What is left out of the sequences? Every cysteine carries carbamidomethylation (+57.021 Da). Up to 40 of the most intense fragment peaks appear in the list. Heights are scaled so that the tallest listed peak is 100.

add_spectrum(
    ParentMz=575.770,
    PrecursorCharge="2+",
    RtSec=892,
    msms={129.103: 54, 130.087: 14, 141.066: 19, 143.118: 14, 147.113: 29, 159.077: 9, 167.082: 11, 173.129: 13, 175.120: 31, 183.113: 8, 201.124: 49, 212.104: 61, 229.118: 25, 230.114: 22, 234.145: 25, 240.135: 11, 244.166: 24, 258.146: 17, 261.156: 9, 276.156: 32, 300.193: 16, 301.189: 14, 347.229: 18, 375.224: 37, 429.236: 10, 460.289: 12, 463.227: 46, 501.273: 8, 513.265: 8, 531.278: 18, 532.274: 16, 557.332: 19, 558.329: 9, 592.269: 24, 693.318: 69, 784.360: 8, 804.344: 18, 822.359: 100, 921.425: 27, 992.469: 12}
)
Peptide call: GTAVETEGSGSR (confident)
Modified residues: none | Monoisotopic mass: 1149.5262 Da | Bonds covered: 7 of 11 | Organism: Homo sapiens | Residues the ladder does not order: G1-T2, G8-S11
Identified fragments:
141.066,b2-H2O
159.077,b2
175.120,y1
201.124,internal-VE-CO
212.104,b3-H2O
229.118,internal-VE
230.114,b3
463.227,y5
592.269,y6
693.318,y7
804.344,y8-H2O
822.359,y8
921.425,y9
992.469,y10

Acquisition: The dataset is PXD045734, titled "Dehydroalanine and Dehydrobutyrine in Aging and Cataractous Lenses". The sample under study is from Homo sapiens. Recorded for this sample: material: lens fiber cells; extract: urea-insoluble fraction. Cleavage enzyme: trypsin. Instrument: Q Exactive; fragmentation: HCD.